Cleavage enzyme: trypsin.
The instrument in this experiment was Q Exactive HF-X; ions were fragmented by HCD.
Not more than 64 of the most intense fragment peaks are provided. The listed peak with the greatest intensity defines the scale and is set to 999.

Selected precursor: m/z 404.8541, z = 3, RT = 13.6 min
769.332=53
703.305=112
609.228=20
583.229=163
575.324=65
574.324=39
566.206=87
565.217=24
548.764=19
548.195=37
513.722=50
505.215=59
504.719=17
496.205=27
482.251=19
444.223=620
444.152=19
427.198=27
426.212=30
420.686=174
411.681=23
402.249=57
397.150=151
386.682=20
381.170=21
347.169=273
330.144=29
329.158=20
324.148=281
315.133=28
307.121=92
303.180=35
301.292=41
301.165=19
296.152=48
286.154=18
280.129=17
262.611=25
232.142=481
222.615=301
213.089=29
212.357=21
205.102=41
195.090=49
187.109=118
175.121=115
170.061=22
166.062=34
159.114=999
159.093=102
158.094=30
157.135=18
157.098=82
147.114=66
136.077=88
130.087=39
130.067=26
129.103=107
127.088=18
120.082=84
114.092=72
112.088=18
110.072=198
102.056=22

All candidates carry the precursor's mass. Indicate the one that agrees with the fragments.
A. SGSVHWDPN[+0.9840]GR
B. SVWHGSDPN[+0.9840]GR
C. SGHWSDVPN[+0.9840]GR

The answer is B. Matching b and y ions: 7 for A, 11 for B and 6 for C.

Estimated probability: 99%
Peak identities: 110.072 immonium H, 112.088 immonium R-NH3, 158.094 y1-NH3+, 159.093 immonium W, 159.114 a2+, 175.121 y1+, 187.109 b2+, 195.090 int. HG, 213.089 int. DP, 222.615 y4++, 232.142 y2+, 280.129 y5++, 296.152 int. WH-CO, 315.133 y6-NH3++, 324.148 int. WH, 329.158 y3-H2O+, 330.144 y3-NH3+, 347.169 y3+, 381.170 int. WHG, 397.150 int. HGSD, 411.681 y8-H2O++, 420.686 y8++, 426.212 y4-H2O+, 427.198 y4-NH3+, 444.223 y4+, 504.719 y9-H2O++, 505.215 y9-NH3++, 513.722 y9++, 703.305 y7+, 769.332 b7+